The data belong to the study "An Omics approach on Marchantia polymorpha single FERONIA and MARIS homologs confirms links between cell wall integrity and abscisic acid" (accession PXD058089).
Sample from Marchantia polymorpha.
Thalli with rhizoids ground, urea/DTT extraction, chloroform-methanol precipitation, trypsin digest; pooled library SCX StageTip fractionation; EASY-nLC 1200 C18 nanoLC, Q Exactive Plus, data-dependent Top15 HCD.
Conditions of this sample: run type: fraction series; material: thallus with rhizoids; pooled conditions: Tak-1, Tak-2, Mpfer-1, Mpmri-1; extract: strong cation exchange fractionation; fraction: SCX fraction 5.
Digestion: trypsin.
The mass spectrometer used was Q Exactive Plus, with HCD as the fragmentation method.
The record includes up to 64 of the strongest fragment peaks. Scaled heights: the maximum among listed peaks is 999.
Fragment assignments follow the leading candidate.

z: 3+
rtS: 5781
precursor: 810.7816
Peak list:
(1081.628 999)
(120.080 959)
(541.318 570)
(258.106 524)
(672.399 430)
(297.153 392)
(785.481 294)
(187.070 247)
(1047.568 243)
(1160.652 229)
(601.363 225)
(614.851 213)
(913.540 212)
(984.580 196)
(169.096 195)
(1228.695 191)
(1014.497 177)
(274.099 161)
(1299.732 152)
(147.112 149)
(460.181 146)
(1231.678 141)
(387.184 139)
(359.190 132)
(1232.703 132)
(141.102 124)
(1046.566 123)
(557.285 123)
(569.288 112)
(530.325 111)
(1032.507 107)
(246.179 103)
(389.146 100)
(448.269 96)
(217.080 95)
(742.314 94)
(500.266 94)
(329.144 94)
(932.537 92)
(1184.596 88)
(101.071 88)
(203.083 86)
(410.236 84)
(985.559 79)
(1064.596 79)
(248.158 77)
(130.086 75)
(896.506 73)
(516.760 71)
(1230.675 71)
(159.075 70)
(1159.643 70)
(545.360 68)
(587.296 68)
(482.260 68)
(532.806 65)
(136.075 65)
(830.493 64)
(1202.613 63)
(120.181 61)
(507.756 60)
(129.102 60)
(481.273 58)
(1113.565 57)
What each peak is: [(147.112, "y1 +K"), (246.179, "y2 +V"), (530.325, "y5 +NGI"), (601.363, "y6 +A"), (672.399, "y7 +A"), (785.481, "y8 +L"), (913.540, "y9 +Q"), (984.580, "y10 +A"), (1081.628, "y11 +P"), (541.318, "y11++"), (1228.695, "y12 +F"), (614.851, "y12++"), (1299.732, "y13 +A"), (217.080, "b2 +TD"), (274.099, "b3 +G"), (387.184, "b4 +L"), (500.266, "b5 +L"), (587.296, "b6 +S"), (1032.507, "b11"), (1202.613, "b13 +VA"), (129.102, "y1-H2O"), (130.086, "y1-NH3"), (896.506, "y9-NH3"), (1064.596, "y11-NH3"), (532.806, "y11-NH3++"), (482.260, "b5-H2O"), (569.288, "b6-H2O"), (1014.497, "b11-H2O"), (1113.565, "b12-H2O"), (1184.596, "b13-H2O"), (359.190, "a4"), (141.102, "int. PA-CO"), (159.075, "int. SA"), (169.096, "int. PA"), (297.153, "int. PAQ"), (410.236, "int. PAQL"), (481.273, "int. PAQLA"), (101.071, "immonium Q"), (120.080, "immonium F")]
ID: TDGLLSLSSASVAFPAQLAANGIVK (almost certain, 99%)
Formula: C108H180N28O35; Calculated monoisotopic mass: 2429.3166 Da; Mass error: +2.6 ppm
Probable co-eluting peptide: DAAMALDTAVDALITK, charge 2, m/z 809.92; its peaks: b2 187.070, y2 248.158, b3 258.106, b4 389.146, b5 460.181, y5 545.360, y8 830.493, y10 1046.566, y11 1159.643